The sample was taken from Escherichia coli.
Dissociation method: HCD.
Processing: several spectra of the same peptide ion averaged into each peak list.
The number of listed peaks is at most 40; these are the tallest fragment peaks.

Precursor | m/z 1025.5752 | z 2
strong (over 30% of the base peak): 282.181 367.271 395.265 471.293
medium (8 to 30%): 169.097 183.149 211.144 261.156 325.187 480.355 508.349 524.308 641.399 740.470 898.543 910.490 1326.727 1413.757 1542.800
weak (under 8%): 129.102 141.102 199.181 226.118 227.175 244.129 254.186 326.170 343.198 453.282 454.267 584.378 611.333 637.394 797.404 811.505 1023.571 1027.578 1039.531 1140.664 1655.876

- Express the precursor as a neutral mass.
  Mass (neutral) 2049.136 Da, computed as (m/z − 1.00728) × 2.

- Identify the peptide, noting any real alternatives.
    LPALIESGELESAVGLPINK, probability 99%

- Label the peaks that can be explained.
  129.102 = y1-H2O | 141.102 = int. PA-CO | 169.097 = int. PA | 183.149 = a2 | 199.181 = int. LI-CO | 211.144 = b2 | 227.175 = int. LI | 244.129 = y2-NH3 | 254.186 = a3 | 261.156 = y2 | 282.181 = b3 | 325.187 = int. PIN | 367.271 = a4 | 395.265 = b4 | 453.282 = y4-H2O | 454.267 = y4-NH3 | 471.293 = y4 | 480.355 = a5 | 508.349 = b5 | 524.308 = int. PALIE | 584.378 = y5 | 611.333 = int. PALIES | 637.394 = b6 | 641.399 = y6 | 740.470 = y7 | 811.505 = y8 | 898.543 = y9 | 910.490 = b9 | 1023.571 = b10 | 1027.578 = y10 | 1140.664 = y11 | 1326.727 = y13 | 1413.757 = y14 | 1542.800 = y15 | 1655.876 = y16

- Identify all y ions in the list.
  y2, y4, y5, y6, y7, y8, y9, y10, y11, y13, y14, y15 and y16.